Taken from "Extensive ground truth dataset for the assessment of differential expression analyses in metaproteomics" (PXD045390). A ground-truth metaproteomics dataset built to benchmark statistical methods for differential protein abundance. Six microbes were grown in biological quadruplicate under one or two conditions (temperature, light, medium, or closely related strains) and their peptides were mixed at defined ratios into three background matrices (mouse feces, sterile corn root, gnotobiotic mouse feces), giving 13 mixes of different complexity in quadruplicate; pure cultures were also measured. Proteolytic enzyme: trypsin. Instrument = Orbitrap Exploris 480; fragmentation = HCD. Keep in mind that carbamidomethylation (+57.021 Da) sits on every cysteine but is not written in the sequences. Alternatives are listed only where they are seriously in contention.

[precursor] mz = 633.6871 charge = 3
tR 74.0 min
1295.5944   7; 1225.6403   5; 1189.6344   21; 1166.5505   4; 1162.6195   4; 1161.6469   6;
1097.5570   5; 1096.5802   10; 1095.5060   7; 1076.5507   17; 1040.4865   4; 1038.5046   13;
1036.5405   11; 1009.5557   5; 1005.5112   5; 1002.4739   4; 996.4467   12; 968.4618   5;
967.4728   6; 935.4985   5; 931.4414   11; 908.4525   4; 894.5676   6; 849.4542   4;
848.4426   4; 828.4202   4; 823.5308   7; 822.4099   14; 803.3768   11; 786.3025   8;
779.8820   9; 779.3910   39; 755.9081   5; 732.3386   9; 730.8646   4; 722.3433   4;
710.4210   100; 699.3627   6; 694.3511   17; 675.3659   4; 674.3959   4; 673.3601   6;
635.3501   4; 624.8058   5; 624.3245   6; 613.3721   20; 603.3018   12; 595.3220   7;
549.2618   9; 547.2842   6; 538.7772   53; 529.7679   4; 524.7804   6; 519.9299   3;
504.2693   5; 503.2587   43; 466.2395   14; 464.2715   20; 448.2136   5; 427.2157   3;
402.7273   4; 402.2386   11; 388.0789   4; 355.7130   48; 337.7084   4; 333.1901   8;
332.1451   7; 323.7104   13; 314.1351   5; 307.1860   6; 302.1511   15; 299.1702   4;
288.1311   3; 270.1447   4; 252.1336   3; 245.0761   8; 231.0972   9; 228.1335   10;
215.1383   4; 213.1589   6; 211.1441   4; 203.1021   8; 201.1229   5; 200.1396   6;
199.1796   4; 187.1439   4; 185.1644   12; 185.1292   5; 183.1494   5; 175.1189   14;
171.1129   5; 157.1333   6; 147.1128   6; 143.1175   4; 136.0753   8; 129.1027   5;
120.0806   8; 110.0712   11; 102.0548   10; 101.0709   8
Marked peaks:
- 175.12: y1
- 613.37: y5
- 307.19: y5++
- 710.42: y6
- 355.71: y6++
- 1009.56: y9
- 1225.64: y11
- 464.27: b4
- 337.71: b6++
- 1005.51: b9
- 503.26: b9++
- 1076.55: b10
- 538.78: b10++
- 1189.63: b11
- 595.32: b11++
- 529.77: b10-H2O++
- 157.13: int AL-CO
- 183.15: int PL-CO
- 185.13: int AL
- 185.16: int LV-CO
- 211.14: int PL
- 213.16: int LV
- 427.22: int PLES
- 102.05: E immonium
- 110.07: H immonium
Top hit: LRGHPLESDALPPLVER
How sure: high
Mods: none
Calculated monoisotopic mass: 1898.0374 Da
Mass error: +1.1 ppm
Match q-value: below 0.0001
Observed mass: 1898.039 Da
Residues whose order the peaks leave open: L1-H4, P5-L6, E7-S8, P13-E16
Likely also present: TETLQFVDTGR, 2+, precursor 633.82. Ions: b2 231.10, b3 332.15, y3 333.19, y4 448.21, y5 547.28, y6 694.35, y7 822.41, y8 935.50, y9 1036.54